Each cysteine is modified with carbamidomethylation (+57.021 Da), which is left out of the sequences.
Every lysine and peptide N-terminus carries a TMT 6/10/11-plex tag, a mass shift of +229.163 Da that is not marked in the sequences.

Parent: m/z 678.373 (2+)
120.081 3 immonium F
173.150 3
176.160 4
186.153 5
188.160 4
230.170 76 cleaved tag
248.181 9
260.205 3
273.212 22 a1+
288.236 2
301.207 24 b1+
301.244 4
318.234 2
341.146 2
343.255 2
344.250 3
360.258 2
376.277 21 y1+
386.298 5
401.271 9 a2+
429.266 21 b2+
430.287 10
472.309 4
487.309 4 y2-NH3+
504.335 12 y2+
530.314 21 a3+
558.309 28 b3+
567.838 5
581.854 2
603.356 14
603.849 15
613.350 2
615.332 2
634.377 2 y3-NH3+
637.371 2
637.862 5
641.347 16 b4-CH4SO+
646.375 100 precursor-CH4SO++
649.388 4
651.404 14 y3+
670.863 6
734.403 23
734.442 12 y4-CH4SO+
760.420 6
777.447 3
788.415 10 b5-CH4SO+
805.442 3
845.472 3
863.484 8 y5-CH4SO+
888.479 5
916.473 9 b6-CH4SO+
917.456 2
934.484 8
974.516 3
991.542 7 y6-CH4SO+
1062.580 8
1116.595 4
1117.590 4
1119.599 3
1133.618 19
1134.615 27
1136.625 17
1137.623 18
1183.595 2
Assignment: AQEM(ox)FQK
Probability correct: 0.99
Mods: oxidation on M4
Calculated monoisotopic mass: 1354.7321 Da
Cleavages seen: 6 of 6
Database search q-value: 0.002
Neutral mass: 1354.731 Da
Order taken from the database: none

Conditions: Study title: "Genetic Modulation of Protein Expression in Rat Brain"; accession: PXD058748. Sample source (organism): Rattus norvegicus. Sample conditions: material: whole brain. Proteins were digested with trypsin. Acquired on Orbitrap Fusion with HCD.